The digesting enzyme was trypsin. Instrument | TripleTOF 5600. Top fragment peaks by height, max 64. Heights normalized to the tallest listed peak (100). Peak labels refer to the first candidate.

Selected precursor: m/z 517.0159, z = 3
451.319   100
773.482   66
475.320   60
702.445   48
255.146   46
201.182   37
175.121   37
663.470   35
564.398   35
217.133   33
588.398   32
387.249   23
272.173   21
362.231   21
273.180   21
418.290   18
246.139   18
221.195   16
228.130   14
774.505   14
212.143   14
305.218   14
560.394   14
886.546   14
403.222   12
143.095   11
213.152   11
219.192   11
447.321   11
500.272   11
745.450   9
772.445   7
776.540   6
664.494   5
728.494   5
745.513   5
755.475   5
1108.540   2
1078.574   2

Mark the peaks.
451.319 y1 | 564.398 y2 | 663.470 y3 | 776.540 y4 | 362.231 b1 | 475.320 b2 | 588.398 b3 | 702.445 b4 | 773.482 b5 | 755.475 b5-H2O | 447.321 a2

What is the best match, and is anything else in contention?
(itraq8)-GLLNAIVIK(itraq8), 99%

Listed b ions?
b1, b2, b3, b4 and b5.

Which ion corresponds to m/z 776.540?
The ion at m/z 776.540 is y4, corresponding to the last 4 residues (IVIK), charge 1+.

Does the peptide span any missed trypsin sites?
Zero.

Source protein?
Ornithine aminotransferase, mitochondrial (OAT, P04181), residues 375 to 383.